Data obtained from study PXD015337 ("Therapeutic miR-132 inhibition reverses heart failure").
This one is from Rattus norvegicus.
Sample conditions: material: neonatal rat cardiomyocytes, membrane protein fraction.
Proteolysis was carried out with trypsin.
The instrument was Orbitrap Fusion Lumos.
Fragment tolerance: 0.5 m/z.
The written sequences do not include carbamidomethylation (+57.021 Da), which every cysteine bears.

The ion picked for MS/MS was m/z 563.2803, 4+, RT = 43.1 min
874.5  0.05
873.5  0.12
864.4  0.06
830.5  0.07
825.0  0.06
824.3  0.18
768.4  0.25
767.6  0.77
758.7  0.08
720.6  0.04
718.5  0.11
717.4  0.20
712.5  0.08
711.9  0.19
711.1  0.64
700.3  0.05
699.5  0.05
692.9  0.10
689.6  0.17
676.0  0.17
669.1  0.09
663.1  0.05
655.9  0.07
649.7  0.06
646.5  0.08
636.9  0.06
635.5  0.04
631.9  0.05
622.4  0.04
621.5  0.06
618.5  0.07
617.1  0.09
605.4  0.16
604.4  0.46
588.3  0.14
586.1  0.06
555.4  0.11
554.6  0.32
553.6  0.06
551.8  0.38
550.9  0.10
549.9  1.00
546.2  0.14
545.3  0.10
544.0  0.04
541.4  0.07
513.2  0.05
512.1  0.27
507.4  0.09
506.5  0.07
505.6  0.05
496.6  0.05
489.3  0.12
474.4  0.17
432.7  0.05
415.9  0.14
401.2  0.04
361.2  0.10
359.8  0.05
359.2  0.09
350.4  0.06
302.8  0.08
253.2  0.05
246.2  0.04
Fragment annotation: 246.2 y2 +AR; 361.2 y3 +D; 489.3 y4 +Q; 604.4 y5 +D; 302.8 y5^2; 717.4 y6 +I; 359.2 y6^2; 830.5 y7 +L; 415.9 y7^2; 676.0 y11^2; 507.4 b10^2; 646.5 b12^2 +DY; 711.1 b13^2 +E; 474.4 b13^3; 767.6 b14^2 +L; 512.1 b14^3; 824.3 b15^2 +I; 549.9 b15^3; 588.3 b16^3 +D; 692.9 b19^3 +QDA; 699.5 y6-H2O; 700.3 y6-NH3; 605.4 y5 isotope; 718.5 y6 isotope
Best match: GKRAEDGSVIDYELIDQDAR
Probability: 99%
PTMs: none
Precursor error: -0.1 ppm
Explained intensity: 59%
Bonds covered: 10 of 19
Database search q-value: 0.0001
Measured neutral mass: 2249.092 Da
Order not shown by the fragments: G1-V9, D11-Y12